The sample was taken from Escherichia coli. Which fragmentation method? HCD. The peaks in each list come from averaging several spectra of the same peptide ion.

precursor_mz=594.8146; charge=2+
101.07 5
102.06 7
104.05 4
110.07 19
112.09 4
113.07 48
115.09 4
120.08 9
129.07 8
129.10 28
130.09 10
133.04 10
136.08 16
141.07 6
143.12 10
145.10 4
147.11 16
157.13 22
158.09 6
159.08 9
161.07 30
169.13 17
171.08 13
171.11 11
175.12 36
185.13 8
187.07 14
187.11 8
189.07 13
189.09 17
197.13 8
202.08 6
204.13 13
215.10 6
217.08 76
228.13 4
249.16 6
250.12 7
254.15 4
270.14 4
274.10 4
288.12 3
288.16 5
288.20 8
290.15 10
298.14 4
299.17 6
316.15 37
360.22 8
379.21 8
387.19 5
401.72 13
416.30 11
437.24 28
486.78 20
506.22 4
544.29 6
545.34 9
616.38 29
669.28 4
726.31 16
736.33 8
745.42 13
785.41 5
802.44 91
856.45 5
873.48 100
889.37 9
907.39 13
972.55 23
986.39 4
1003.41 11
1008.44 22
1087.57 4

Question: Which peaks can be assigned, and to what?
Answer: y8 at 873.48, y7 at 802.44, b2 at 217.08, b3 at 316.15, y1 at 175.12, y5 at 616.38, y8^2 at 437.24, y9 at 972.55, y9^2 at 486.78, a2 at 189.09, int(GE) at 187.07, y6 at 745.42, y7^2 at 401.72, int(VA) at 171.11, y3 at 416.30, int(VA-CO) at 143.12, int(GE-CO) at 159.08, y4 at 545.34, int(AG) at 129.07, y2 at 288.20, int(DV-CO) at 187.11, Imm-E at 102.06, int(DV) at 215.10, y1-NH3 at 158.09, y10^2 at 544.29, a3 at 288.16, int(AG-CO) at 101.07, y8-NH3 at 856.45, y7-NH3 at 785.41, b4 at 387.19, b3-H2O at 298.14, y10 at 1087.57, int(VAG) at 228.13, Imm-R-NH3 at 112.09

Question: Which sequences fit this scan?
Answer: TDVAGEAEKLR (0.99)